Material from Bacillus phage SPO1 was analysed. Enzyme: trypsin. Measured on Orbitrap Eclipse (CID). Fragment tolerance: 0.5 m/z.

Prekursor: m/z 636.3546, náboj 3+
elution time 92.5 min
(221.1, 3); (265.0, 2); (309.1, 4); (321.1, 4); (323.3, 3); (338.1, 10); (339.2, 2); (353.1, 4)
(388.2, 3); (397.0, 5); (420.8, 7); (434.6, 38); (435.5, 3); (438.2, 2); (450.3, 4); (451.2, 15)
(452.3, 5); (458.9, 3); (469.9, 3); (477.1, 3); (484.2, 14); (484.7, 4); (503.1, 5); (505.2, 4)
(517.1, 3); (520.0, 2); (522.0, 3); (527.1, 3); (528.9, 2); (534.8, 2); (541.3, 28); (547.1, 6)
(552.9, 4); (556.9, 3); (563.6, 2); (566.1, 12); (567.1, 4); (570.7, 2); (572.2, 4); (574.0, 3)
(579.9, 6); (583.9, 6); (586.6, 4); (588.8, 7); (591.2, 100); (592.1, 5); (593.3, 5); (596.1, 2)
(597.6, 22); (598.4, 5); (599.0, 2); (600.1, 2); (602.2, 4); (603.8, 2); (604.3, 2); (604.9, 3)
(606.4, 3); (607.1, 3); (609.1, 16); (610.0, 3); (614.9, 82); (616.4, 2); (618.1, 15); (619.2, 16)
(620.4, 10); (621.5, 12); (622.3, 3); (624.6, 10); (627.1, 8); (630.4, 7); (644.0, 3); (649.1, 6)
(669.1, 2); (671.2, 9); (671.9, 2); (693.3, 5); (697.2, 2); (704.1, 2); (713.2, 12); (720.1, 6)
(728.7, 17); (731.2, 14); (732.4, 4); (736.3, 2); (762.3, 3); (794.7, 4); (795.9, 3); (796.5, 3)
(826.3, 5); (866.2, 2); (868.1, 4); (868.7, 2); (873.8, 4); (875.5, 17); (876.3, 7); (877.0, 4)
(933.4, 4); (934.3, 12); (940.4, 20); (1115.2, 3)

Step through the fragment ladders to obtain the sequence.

Taking the precursor at m/z 636.3546 with its charge of 3+, we get a neutral mass of 1906.042 Da.

y series read C-terminus first; origin at water plus a proton (19.018):
y1 451.2: +432.2 = K(+304.21)
y2 566.1: +114.9 = D
y3 713.2: +147.1 = possibly F, or M(+15.99)
y4 826.3: +113.1 = L/I
y5 940.4: +114.1 = N
Subtract the last y ion from the whole peptide (MH+): 966.6 = an unresolved gap

Series: b; read from: N-terminus; start: a proton (1.007):
b2 505.2: +504.2 = a gap, perhaps A + E, or C + P, or L/I + S, or T + V, after taking off the terminal +304.21
b3 602.2: +97.0 = P
b4 731.2: +129.0 = E

Across the two ladders, b 731.2 to the complement of y 940.4: 236.5 = a gap, perhaps H + V

The steps fix [504.2 Da]PE[236.5 Da]NL[147.1 Da]DK[+304.2071], where a mass stands for residues that they leave open. Any L could be I.

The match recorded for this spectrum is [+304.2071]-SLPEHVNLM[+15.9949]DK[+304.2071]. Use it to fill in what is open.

504.2 Da is [+304.2071]-SL, whose residues add up to 504.323.
236.5 Da is HV, whose residues add up to 236.127.
147.1 Da is M[+15.9949], whose residues add up to 147.035.
The whole peptide comes to 1906.048 Da, against 1906.042 measured.

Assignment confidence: 99%
Assigned peaks: 434.6 [b5^2], 451.2 [y1], 452.3 [y1 M+1], 484.2 [b6^2], 505.2 [b2], 541.3 [b7^2], 566.1 [y2], 567.1 [y2 M+1], 597.6 [b8^2], 602.2 [b3], 671.2 [b9^2], 713.2 [y3], 728.7 [b10^2], 731.2 [b4], 732.4 [b4 M+1], 826.3 [y4], 940.4 [y5]